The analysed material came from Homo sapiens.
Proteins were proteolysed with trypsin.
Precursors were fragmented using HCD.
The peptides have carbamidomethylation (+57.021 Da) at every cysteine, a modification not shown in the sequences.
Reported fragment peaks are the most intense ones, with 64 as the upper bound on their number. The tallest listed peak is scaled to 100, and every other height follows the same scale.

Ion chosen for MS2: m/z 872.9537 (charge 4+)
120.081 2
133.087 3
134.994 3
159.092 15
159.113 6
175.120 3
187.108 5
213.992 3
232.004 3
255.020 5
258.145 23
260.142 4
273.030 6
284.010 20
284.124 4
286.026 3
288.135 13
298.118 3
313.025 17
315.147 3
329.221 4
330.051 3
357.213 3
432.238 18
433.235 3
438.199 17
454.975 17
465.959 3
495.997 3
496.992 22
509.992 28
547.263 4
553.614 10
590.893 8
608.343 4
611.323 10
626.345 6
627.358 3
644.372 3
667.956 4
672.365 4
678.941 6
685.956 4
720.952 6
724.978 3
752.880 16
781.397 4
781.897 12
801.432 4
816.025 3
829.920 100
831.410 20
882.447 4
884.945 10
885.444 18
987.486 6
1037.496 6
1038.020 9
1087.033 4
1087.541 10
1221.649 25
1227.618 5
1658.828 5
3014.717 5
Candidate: SVAVSSIAGSTELLVTWQ[Deamidated]PGPGEPLEHVVDWAR
Match confidence: 0.65
Also possible: SVAVSSIAGSTELLVTWQPGPGEPLEHVVDWAR selected as M+1, probability 0.25
The 1 Da shift has two readings: isotope or deamidation.
From protein: Interleukin-27 receptor subunit alpha (IL27RA, Q6UWB1)
Position in protein: 325-357
Peak assignments for the first candidate:
159.092: immonium W
159.113: a2
175.120: y1
187.108: b2
258.145: b3
260.142: internal TW-CO
284.124: internal Q[Deamidated]PG
288.135: internal TW
329.221: a4
357.213: b4
432.238: y3
438.199: internal PGPGE
547.263: y4
553.614: y15(3+)
611.323: y10(2+)
626.345: b7-H2O
644.372: b7
752.880: y13(2+)
781.397: y14(2+)
829.920: y15(2+)
882.447: y7
885.444: y16-H2O(2+)
987.486: y17(2+)
1038.020: y18(2+)
1087.541: y19(2+)
1221.649: y10
1658.828: y15